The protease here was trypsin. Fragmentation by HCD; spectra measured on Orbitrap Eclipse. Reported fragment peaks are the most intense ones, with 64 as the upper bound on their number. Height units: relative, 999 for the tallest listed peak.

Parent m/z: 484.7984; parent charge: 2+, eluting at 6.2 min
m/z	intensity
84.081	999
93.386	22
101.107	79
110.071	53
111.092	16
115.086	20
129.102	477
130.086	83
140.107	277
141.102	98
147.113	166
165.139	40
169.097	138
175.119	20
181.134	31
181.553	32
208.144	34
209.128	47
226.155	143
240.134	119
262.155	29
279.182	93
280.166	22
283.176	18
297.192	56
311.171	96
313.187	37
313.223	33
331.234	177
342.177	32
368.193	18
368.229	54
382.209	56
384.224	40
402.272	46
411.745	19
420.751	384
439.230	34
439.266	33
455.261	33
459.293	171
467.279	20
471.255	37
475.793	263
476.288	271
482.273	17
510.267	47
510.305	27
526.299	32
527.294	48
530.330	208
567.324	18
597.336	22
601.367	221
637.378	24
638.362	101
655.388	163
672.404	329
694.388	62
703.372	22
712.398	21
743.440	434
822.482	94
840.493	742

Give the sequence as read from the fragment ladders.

The 2+ precursor at m/z 484.7984 corresponds to a neutral mass of 967.582 Da.

y fragments, read from the C-terminus, starting with one water and one proton (19.018):
y1 147.113: +128.095 = K
y ion 331.234: +184.121 = possibly A + L/I
y ion 402.272: +71.038 = A
y ion 459.293: +57.021 = G
y ion 530.330: +71.037 = A
y ion 601.367: +71.037 = A
y ion 672.404: +71.037 = A
y ion 743.440: +71.036 = A
y ion 840.493: +97.053 = P
Last y ion to whole peptide (MH+): 128.10 = K

b ions, from the N-terminus, starting at a proton (1.007):
b2 226.155: +225.148 = possibly K + P
b3 297.192: +71.037 = A
b4 368.229: +71.037 = A
b5 439.266: +71.037 = A
b6 510.305: +71.039 = A
b7 567.324: +57.019 = G
b8 638.362: +71.038 = A
b ion 822.482: +184.120 = possibly A + L/I
Difference between MH+ less water and the last b ion: 128.10 = K

Sequence with mass gaps: KPAAAAGA{184.120}K.

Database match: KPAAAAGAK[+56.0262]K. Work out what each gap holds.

The gap of 184.120 is K[+56.0262], calculated 184.121.
Calculated mass 967.581 Da; observed 967.582 Da.

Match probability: 90%
Fragment ions: 84.081 immonium K-NH3, 101.107 a1, 129.102 y1-H2O, 130.086 y1-NH3, 141.102 internal PA-CO, 147.113 y1, 169.097 internal PA, 208.144 b2-H2O, 209.128 b2-NH3, 226.155 b2, 240.134 internal PAA, 279.182 b3-H2O, 280.166 b3-NH3, 297.192 b3, 311.171 b8-NH3++, 313.187 internal GAK[+56.0262], 313.223 y2-H2O, 331.234 y2, 368.229 b4, 382.209 internal PAAAA, 384.224 internal AGAK[+56.0262], 402.272 y3, 411.745 b9++, 420.751 y9++, 439.230 internal PAAAAG, 439.266 b5, 459.293 y4, 475.793 p-H2O++, 476.288 p-NH3++, 510.305 b6, 530.330 y5, 567.324 b7, 601.367 y6, 638.362 b8, 672.404 y7, 743.440 y8, 822.482 b9, 840.493 y9